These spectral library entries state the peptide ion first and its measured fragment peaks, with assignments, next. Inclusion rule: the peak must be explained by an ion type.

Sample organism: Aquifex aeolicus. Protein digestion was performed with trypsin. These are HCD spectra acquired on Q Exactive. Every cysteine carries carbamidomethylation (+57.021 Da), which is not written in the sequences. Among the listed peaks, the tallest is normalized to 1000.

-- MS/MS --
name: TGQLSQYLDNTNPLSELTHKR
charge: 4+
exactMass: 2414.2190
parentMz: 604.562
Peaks
175.12 : 539 y1
287.13 : 850 b3
400.22 : 263 b4
540.81 : 860 y9(2+)
597.29 : 346 b6-H2O
597.83 : 284 y10(2+)
615.31 : 270 b6
705.38 : 521 y12(2+)
754.39 : 618 y13-NH3(2+)
762.89 : 1000 y13(2+)
810.43 : 301 y14-H2O(2+)
870.47 : 616 y7
1080.62 : 781 y9
Estimated confidence: very strong

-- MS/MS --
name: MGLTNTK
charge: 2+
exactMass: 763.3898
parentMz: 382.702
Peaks
161.07 : 50 a2
171.11 : 21 internal GL
188.10 : 12 internal TN-CO
189.07 : 124 b2
216.10 : 53 internal TN
230.15 : 41 y2-H2O
248.16 : 120 y2
254.15 : 24 internal GLT-H2O
272.16 : 21 internal GLT
302.15 : 17 b3
317.15 : 26 internal TNT
344.19 : 21 y3-H2O
345.18 : 46 y3-NH3
362.20 : 115 y3
386.21 : 13 internal GLTN
445.24 : 31 y4-H2O
446.23 : 42 y4-NH3
463.25 : 251 y4
559.31 : 15 y5-NH3
576.34 : 170 y5
615.35 : 83 y6-H2O
633.36 : 1000 y6
Estimated confidence: very strong

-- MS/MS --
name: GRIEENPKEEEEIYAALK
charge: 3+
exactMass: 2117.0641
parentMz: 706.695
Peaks
256.17 : 185 internal AAL
260.20 : 208 y2
331.23 : 117 y3
402.27 : 122 y4
454.23 : 151 b8-NH3(2+)
527.27 : 233 b9(2+)
585.30 : 185 b5
591.79 : 155 b10(2+)
592.29 : 179 b10(2+) M+1
647.31 : 113 b11-H2O(2+)
682.32 : 147 b6-NH3
699.34 : 1000 b6
701.02 : 189 precursor-NH3(3+)
720.83 : 161 b12(2+)
768.88 : 149 b13-NH3(2+)
777.38 : 207 b13(2+)
807.45 : 161 y7
894.43 : 152 b15(2+)
1194.58 : 237 y10
Estimated confidence: very strong